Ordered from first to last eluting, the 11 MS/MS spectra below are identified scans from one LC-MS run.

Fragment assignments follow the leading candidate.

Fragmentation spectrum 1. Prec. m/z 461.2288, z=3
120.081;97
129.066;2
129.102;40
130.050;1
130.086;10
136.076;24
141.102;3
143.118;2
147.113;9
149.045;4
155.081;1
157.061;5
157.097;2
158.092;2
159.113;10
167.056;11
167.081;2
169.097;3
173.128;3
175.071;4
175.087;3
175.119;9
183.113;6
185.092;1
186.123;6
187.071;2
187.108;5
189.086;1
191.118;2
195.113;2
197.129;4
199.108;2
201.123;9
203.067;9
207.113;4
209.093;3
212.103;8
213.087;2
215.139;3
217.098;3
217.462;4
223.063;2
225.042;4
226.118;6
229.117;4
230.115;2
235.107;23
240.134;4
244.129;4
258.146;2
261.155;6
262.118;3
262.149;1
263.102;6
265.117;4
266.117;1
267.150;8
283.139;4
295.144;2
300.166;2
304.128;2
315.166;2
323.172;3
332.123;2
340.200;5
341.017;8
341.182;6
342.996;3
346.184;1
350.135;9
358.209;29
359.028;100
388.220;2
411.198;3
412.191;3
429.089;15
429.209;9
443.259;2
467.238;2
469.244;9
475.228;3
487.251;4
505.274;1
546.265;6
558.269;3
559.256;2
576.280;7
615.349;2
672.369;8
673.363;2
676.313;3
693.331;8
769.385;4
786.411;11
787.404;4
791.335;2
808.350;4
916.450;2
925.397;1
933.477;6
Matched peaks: [(120.081, "Imm-F"), (129.102, "y1-H2O"), (130.086, "y1-NH3"), (147.113, "y1"), (159.113, "a2"), (169.097, "b2-H2O"), (187.108, "b2"), (244.129, "y4²⁺"), (261.155, "y2"), (300.166, "int NGK"), (315.166, "int GKE"), (332.123, "int SDF-H2O"), (340.200, "y3-H2O"), (341.182, "y3-NH3"), (350.135, "int SDF"), (358.209, "y3"), (429.209, "int NGKE"), (467.238, "y8²⁺"), (469.244, "y4-H2O"), (487.251, "y4"), (615.349, "y5"), (672.369, "y6"), (769.385, "y7-NH3"), (786.411, "y7"), (916.450, "y8-NH3"), (933.477, "y8")]
Rank 1: VSDFFNGKEPNK
Confidence: confident, 99%
Formula: C62H92N16O20
Error: -2.0 ppm
Termini: one end was not made by the enzyme
Order taken from the database: V1-S2, D3-F4

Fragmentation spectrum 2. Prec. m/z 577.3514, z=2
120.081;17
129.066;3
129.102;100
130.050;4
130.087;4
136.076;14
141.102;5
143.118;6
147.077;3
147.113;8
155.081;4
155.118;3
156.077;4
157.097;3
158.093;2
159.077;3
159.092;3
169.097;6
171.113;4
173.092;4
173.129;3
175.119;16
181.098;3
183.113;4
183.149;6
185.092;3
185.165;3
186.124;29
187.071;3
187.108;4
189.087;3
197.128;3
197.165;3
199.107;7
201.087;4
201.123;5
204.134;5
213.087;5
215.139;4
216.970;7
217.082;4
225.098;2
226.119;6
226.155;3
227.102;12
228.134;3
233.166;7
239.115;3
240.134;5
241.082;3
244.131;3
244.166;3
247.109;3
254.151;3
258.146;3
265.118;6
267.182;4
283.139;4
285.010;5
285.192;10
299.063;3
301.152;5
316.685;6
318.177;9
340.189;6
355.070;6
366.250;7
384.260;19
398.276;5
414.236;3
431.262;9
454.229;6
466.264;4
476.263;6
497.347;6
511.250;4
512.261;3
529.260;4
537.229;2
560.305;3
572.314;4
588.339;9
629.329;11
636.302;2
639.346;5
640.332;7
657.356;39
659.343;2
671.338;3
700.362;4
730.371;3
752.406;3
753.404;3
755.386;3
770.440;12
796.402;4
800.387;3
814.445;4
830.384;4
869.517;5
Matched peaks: [(129.102, "a2"), (130.087, "y1-NH3"), (147.113, "y1"), (157.097, "b2"), (186.124, "y2-H2O"), (187.108, "y2-NH3"), (199.107, "int PE-CO"), (204.134, "y2"), (227.102, "int PE"), (228.134, "int LN"), (267.182, "b3-H2O"), (285.192, "b3"), (301.152, "y3-NH3"), (318.177, "y3"), (340.189, "int IPE"), (366.250, "b4-H2O"), (384.260, "b4"), (398.276, "int GKVI"), (414.236, "y4-NH3"), (431.262, "y4"), (454.229, "int PELN"), (497.347, "b5"), (511.250, "int PELNG"), (560.305, "y5"), (639.346, "y6-H2O"), (640.332, "y6-NH3"), (657.356, "y6"), (770.440, "y7")]
Rank 1: VGKVIPELNGK
Confidence: confident, 99%
Formula: C52H92N14O15
Error: +1.4 ppm
Termini: one end was not made by the enzyme
Order taken from the database: V1-G2

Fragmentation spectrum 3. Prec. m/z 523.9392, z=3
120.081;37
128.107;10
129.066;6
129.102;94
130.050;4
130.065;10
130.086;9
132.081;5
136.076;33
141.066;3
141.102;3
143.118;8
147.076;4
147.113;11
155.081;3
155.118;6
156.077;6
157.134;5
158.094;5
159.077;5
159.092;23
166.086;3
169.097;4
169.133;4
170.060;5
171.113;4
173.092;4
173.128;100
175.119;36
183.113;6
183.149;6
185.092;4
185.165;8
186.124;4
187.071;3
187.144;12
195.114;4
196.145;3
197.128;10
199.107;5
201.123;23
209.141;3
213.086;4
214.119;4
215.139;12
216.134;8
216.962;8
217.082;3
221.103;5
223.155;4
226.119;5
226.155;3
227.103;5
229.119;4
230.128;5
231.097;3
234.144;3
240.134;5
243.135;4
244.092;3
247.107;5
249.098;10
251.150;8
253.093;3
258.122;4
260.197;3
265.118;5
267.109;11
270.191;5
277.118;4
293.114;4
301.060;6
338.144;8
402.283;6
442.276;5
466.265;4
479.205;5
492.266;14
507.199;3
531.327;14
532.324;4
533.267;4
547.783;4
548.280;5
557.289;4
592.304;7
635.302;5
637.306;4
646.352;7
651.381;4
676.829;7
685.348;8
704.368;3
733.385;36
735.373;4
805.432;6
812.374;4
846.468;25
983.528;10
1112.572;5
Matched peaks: [(158.094, "y1-NH3"), (159.092, "Imm-W"), (173.128, "a2"), (175.119, "y1"), (183.113, "b2-H2O"), (201.123, "b2"), (338.144, "int AEH"), (402.283, "y3"), (492.266, "y8²⁺"), (531.327, "y4"), (547.783, "y9-H2O²⁺"), (548.280, "y9-NH3²⁺"), (592.304, "y10²⁺"), (646.352, "y5"), (676.829, "y11-NH3²⁺"), (685.348, "y11²⁺"), (733.385, "y6"), (846.468, "y7"), (983.528, "y8"), (1112.572, "y9")]
Rank 1: TVWAEHLSDEVKR
Confidence: confident, 99%
Formula: C69H108N20O22
Error: +0.7 ppm
Termini: one end was not made by the enzyme
Order taken from the database: T1-V2, V11-K12

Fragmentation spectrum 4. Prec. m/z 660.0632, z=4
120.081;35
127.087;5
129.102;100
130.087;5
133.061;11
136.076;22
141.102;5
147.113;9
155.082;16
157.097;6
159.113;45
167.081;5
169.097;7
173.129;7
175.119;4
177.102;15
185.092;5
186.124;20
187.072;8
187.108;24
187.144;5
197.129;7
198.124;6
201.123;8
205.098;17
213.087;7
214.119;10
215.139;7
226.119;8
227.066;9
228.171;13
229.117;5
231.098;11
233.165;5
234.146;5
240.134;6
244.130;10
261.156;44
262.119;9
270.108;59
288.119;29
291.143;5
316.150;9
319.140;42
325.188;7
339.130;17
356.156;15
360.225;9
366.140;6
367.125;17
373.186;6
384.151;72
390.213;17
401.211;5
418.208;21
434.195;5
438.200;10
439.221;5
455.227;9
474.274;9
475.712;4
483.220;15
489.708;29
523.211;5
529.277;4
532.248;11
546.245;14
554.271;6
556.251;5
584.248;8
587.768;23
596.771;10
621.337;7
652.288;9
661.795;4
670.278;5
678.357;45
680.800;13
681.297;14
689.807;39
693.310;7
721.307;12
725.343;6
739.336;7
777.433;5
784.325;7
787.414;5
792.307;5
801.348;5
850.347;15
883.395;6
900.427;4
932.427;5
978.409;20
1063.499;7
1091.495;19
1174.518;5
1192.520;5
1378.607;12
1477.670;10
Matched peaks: [(120.081, "Imm-F"), (133.061, "y1"), (159.113, "a2"), (169.097, "b2-H2O"), (187.108, "b2"), (244.130, "y2-NH3"), (261.156, "y2"), (270.108, "int PGD"), (288.119, "int TEG"), (316.150, "b3"), (319.140, "int GFN"), (360.225, "y3"), (384.151, "int PGDN"), (418.208, "int NVGF"), (474.274, "y4"), (483.220, "int PGDNV"), (489.708, "b8²⁺"), (546.245, "b9²⁺"), (556.251, "a5"), (584.248, "b5"), (587.768, "b10-H2O²⁺"), (596.771, "b10²⁺"), (621.337, "y5"), (652.288, "b11-H2O²⁺"), (678.357, "y6"), (680.800, "b12-H2O²⁺"), (681.297, "b12-NH3²⁺"), (689.807, "b12²⁺"), (693.310, "a6"), (721.307, "b6"), (739.336, "b13²⁺"), (777.433, "y7"), (850.347, "b7"), (978.409, "b8"), (1063.499, "a9"), (1091.495, "b9"), (1174.518, "b10-H2O"), (1378.607, "b12"), (1477.670, "b13")]
Rank 1: SVEMHHEQLTEGVPGDNVGFNVKN
Confidence: confident, 99%
Formula: C112H173N33O39S
Error: -2.0 ppm
Termini: one end was not made by the enzyme
Order taken from the database: S1-V2, M4-H5, E11-G12, P14-N17

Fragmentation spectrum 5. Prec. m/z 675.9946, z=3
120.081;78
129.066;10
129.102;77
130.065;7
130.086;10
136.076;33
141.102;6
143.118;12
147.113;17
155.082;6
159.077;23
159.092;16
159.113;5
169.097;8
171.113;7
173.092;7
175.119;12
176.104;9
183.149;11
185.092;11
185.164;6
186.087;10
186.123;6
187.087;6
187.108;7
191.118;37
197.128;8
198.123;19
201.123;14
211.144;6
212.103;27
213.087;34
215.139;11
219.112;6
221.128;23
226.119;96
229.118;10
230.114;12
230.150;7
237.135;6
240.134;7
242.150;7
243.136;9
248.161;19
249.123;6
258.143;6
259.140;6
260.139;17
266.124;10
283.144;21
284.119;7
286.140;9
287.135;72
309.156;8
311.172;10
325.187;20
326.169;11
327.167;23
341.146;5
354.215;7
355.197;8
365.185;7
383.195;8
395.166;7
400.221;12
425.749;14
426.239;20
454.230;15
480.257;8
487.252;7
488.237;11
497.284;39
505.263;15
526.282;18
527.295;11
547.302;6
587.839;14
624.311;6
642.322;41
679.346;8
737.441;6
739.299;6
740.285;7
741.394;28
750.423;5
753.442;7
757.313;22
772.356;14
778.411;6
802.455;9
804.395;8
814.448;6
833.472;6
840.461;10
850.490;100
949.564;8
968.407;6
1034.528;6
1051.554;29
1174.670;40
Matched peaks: [(120.081, "Imm-F"), (129.102, "y1-H2O"), (130.086, "y1-NH3"), (147.113, "y1"), (159.092, "Imm-W"), (191.118, "a2"), (219.112, "b2"), (230.150, "y2-H2O"), (248.161, "y2"), (309.156, "int PQT-H2O"), (311.172, "int PNV"), (327.167, "int PQT"), (395.166, "int HQE"), (487.252, "y4-H2O"), (488.237, "y4-NH3"), (505.263, "y4"), (526.282, "y9²⁺"), (547.302, "int PNVVH"), (624.311, "y5-H2O"), (642.322, "y5"), (741.394, "y6"), (757.313, "int PQTWED"), (840.461, "y7"), (1034.528, "y9-NH3"), (1051.554, "y9")]
Rank 1: AFPQTWEDPNVVHQETK
Confidence: confident, 99%
Formula: C91H132N24O29
Error: +1.4 ppm
Termini: one end was not made by the enzyme
Order taken from the database: A1-F2, P3-D8, P9-N10, Q14-E15

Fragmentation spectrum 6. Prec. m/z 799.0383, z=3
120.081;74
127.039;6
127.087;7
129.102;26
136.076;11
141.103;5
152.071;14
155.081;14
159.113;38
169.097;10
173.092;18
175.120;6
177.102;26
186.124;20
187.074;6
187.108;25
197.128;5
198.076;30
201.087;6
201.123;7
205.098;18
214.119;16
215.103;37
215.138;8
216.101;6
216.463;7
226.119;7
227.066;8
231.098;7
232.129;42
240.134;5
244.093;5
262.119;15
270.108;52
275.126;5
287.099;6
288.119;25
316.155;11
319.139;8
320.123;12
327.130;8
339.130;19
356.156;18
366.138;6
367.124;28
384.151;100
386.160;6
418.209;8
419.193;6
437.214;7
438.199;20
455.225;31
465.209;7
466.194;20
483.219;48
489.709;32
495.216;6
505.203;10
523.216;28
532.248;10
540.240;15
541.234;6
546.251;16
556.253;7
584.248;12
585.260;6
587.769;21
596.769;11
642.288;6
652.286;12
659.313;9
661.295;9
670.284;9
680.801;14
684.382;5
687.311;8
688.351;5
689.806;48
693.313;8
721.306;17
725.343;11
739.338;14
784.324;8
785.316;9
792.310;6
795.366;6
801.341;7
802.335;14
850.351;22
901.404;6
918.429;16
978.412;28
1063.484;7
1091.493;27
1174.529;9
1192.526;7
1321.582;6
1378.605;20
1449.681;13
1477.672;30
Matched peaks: [(120.081, "Imm-F"), (159.113, "a2"), (169.097, "b2-H2O"), (187.108, "b2"), (214.119, "y2-H2O"), (215.103, "y2-NH3"), (232.129, "y2"), (270.108, "int PGD"), (287.099, "int GDN"), (288.119, "int TEG"), (319.139, "int GFN"), (384.151, "int PGDN"), (418.209, "y4-H2O"), (419.193, "y4-NH3"), (483.219, "int PGDNV"), (489.709, "b8²⁺"), (540.240, "int PGDNVG"), (546.251, "b9²⁺"), (556.253, "a5"), (584.248, "b5"), (587.769, "b10-H2O²⁺"), (596.769, "b10²⁺"), (652.286, "b11-H2O²⁺"), (661.295, "b11²⁺"), (680.801, "b12-H2O²⁺"), (689.806, "b12²⁺"), (693.313, "a6"), (721.306, "b6"), (739.338, "b13²⁺"), (850.351, "b7"), (901.404, "y9-NH3"), (918.429, "y9"), (978.412, "b8"), (1091.493, "b9"), (1174.529, "b10-H2O"), (1321.582, "b11"), (1378.605, "b12"), (1449.681, "a13"), (1477.672, "b13")]
Rank 1: SVEMHHEQLTEGVPGDNVGFNV
Confidence: confident, 99%
Formula: C102H155N29O36S
Error: +0.9 ppm
Termini: one end was not made by the enzyme
Order taken from the database: S1-V2, E3-H5, P14-F20, N21-V22

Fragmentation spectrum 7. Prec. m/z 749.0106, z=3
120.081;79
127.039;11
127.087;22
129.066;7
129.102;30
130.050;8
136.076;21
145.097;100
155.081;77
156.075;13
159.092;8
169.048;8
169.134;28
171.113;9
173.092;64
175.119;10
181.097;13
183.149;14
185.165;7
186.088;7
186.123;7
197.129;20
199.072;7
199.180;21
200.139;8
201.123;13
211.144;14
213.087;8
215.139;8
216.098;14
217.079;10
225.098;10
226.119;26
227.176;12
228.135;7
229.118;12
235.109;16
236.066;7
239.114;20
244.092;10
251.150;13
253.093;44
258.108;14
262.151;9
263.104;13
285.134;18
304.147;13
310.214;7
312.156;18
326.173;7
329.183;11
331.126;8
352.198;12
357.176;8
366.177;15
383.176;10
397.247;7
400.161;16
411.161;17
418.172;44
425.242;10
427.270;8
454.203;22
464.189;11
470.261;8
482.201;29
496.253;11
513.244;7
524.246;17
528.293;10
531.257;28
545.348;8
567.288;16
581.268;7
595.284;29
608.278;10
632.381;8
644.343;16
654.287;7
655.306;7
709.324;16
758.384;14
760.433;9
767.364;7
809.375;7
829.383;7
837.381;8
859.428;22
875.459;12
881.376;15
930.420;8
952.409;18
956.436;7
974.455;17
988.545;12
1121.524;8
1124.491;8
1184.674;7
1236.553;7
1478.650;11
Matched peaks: [(120.081, "Imm-F"), (145.097, "a2"), (155.081, "b2-H2O"), (173.092, "b2"), (226.119, "b3-H2O"), (228.135, "int LGG"), (244.092, "int AGD"), (285.134, "y2-H2O"), (329.183, "int TNL"), (331.126, "int DTN"), (352.198, "int THL"), (366.177, "int LDH"), (400.161, "y3-H2O"), (411.161, "int GDTH"), (418.172, "y3"), (513.244, "y4-H2O"), (531.257, "y4"), (644.343, "y5"), (654.287, "b7"), (758.384, "y6"), (767.364, "b8"), (859.428, "y7"), (956.436, "y8-H2O"), (974.455, "y8"), (1121.524, "y9"), (1124.491, "b12"), (1236.553, "y10"), (1478.650, "y13")]
Rank 1: ATAGDTHLGGQDFDTNLLDHF
Confidence: confident, 99%
Formula: C97H141N27O35
Error: +0.7 ppm
Termini: one end was not made by the enzyme
Order taken from the database: A1-T2, A3-H7, G9-Q11, D19-F21

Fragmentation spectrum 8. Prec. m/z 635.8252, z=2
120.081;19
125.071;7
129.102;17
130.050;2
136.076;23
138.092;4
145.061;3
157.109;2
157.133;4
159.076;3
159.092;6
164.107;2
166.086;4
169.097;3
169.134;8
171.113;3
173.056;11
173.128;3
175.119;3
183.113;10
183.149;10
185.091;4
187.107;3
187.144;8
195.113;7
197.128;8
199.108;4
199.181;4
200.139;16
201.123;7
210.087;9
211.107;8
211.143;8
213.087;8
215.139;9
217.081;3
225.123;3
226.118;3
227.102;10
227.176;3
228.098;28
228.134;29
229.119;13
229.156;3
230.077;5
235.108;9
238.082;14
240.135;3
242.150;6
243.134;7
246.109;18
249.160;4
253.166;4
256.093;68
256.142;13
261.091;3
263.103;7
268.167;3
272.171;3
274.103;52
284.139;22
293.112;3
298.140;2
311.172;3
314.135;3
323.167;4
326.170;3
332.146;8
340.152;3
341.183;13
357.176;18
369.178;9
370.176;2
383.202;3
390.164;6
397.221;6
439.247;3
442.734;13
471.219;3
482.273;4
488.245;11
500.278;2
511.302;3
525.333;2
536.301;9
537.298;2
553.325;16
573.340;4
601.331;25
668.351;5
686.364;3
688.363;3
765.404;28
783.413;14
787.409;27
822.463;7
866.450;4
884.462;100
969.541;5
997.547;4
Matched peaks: [(145.061, "a2"), (159.076, "int GT"), (159.092, "Imm-W"), (173.056, "b2"), (183.149, "int LP-CO"), (185.091, "int PD-CO"), (187.144, "int TL-CO"), (197.128, "int TL-H2O"), (211.143, "int LP"), (213.087, "int PD"), (215.139, "int TL"), (217.081, "y2-H2O"), (246.109, "a3"), (256.093, "b3-H2O"), (274.103, "b3"), (284.139, "int PW"), (314.135, "y3-H2O"), (332.146, "y3"), (369.178, "b4-H2O"), (397.221, "int LPW"), (442.734, "y7²⁺"), (471.219, "y4-NH3"), (482.273, "int LRPD"), (488.245, "y4"), (553.325, "int PWLR"), (601.331, "y5"), (765.404, "int PWLRPD"), (787.409, "y6"), (866.450, "y7-H2O"), (884.462, "y7"), (997.547, "y8")]
Rank 1: DGTLPWLRPDT
Confidence: confident, 99%
Formula: C57H87N15O18
Error: +0.4 ppm
Termini: one end was not made by the enzyme
Order taken from the database: D1-G2, P9-T11

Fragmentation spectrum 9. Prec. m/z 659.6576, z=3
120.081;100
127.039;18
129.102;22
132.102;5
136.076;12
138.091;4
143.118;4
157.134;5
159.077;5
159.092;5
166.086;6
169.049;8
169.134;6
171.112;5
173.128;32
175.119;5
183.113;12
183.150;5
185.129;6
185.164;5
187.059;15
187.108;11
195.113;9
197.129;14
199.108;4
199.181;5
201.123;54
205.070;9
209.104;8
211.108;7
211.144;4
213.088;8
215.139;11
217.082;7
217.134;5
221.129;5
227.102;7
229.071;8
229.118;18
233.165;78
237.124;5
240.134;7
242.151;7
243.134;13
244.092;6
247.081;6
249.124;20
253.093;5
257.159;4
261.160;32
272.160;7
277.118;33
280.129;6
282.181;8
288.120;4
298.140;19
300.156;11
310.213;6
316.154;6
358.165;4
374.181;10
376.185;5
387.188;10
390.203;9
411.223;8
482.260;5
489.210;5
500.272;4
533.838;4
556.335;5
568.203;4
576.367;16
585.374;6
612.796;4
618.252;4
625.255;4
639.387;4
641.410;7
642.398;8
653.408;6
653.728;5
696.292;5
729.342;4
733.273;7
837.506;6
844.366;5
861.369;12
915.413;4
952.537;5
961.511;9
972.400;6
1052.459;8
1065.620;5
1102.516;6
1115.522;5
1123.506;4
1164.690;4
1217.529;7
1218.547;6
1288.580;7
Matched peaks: [(120.081, "Imm-F"), (166.086, "y1"), (233.165, "a2"), (237.124, "y2"), (261.160, "b2"), (272.160, "int SLA"), (300.156, "int LAD"), (374.181, "y3"), (376.185, "int FEV"), (387.188, "int SLAD"), (390.203, "b3"), (489.210, "y4"), (618.252, "y5"), (733.273, "y6"), (861.369, "y7"), (972.400, "y8-NH3"), (1102.516, "y9"), (1288.580, "y11")]
Rank 1: IFEVSLADLQKDEDHAF
Confidence: confident, 99%
Formula: C89H133N21O30
Error: -0.9 ppm
Termini: one end was not made by the enzyme
Order taken from the database: I1-F2, V4-L6, A7-D8, L9-Q10

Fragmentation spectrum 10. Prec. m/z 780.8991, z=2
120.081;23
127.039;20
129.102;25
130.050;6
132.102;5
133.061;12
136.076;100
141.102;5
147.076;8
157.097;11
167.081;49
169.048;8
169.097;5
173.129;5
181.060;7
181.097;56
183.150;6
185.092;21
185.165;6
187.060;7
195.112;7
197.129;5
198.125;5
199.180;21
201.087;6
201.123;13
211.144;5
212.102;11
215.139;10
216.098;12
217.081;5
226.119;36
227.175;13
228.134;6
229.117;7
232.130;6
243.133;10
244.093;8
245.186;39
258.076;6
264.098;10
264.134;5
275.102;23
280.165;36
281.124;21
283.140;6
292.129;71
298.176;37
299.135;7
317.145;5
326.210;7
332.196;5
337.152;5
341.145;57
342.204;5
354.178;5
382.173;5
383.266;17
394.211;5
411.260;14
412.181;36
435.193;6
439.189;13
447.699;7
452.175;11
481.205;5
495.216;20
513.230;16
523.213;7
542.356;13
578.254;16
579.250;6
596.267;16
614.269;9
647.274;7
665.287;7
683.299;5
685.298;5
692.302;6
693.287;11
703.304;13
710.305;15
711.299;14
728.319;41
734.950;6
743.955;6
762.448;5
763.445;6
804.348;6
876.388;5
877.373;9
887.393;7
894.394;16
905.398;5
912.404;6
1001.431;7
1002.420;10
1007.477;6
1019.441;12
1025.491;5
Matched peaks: [(132.102, "y1"), (136.076, "Imm-Y"), (227.175, "y2-H2O"), (245.186, "y2"), (264.134, "a2"), (275.102, "b2-NH3"), (280.165, "int PSL-H2O"), (281.124, "int NPS-H2O"), (292.129, "b2"), (298.176, "int PSL"), (299.135, "int NPS"), (317.145, "int TTN"), (341.145, "int PQD"), (354.178, "int QPQ"), (411.260, "int PSLI"), (412.181, "int PQDA"), (513.230, "int PQDAT"), (542.356, "y5"), (685.298, "b6-H2O"), (703.304, "b6"), (804.348, "b7"), (887.393, "b8-H2O"), (905.398, "b8"), (1001.431, "b9-H2O"), (1002.420, "b9-NH3"), (1019.441, "b9")]
Rank 1: YQPQDATTNPSLIL
Confidence: confident, 99%
Formula: C69H109N17O24
Error: +0.3 ppm
Termini: one end was not made by the enzyme
Order taken from the database: Y1-Q2, P3-A6, P10-L12

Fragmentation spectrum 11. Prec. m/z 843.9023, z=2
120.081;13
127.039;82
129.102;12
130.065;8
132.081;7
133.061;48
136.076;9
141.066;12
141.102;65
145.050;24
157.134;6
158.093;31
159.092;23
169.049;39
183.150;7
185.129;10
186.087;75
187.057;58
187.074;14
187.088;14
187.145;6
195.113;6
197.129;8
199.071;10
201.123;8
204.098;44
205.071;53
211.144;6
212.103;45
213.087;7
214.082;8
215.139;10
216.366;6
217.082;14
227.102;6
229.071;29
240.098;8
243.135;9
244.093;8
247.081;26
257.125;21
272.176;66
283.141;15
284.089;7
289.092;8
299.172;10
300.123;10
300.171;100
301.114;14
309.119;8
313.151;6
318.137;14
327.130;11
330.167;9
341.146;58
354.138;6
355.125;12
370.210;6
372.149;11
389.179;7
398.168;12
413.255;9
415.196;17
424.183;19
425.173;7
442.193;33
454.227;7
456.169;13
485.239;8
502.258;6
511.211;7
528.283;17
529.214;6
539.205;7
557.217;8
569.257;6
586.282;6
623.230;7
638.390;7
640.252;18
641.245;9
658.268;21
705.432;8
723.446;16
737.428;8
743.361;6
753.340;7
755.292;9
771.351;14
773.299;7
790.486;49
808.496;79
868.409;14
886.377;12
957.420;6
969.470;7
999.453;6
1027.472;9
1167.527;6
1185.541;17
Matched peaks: [(133.061, "y1"), (159.092, "Imm-W"), (186.087, "y2-H2O"), (187.074, "y2-NH3"), (204.098, "y2"), (257.125, "int ANA"), (272.176, "a2"), (299.172, "int IAN"), (300.171, "b2"), (301.114, "y3-NH3"), (318.137, "y3"), (327.130, "int DPN"), (330.167, "int SEI"), (341.146, "int PNE"), (370.210, "int IANA"), (372.149, "y4-NH3"), (389.179, "y4"), (413.255, "b3"), (415.196, "int WLD"), (442.193, "int PNET"), (485.239, "y5-NH3"), (502.258, "y5"), (528.283, "b4"), (658.268, "int PNETSE"), (969.470, "b8"), (1167.527, "b10-H2O"), (1185.541, "b10")]
Rank 1: IWLDPNETSEIANAN
Confidence: confident, 99%
Formula: C73H111N19O27
Error: +0.2 ppm
Termini: one end was not made by the enzyme
Order taken from the database: I1-W2, P5-T8, S9-E10

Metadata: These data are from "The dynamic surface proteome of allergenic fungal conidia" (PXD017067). The study profiles surface-exposed and secreted proteins of allergenic fungal conidia by trypsin shaving, comparing the Aspergillus fumigatus surface proteome across growth temperatures and germination stages, and extends the comparison to Alternaria alternata, Penicillium rubens and Cladosporium herbarum. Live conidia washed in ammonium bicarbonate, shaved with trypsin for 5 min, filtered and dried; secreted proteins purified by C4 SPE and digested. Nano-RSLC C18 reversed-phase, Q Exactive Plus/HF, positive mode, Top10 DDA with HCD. Sample details: organism: Alternaria alternata; material: resting conidia. Proteolytic enzyme: trypsin.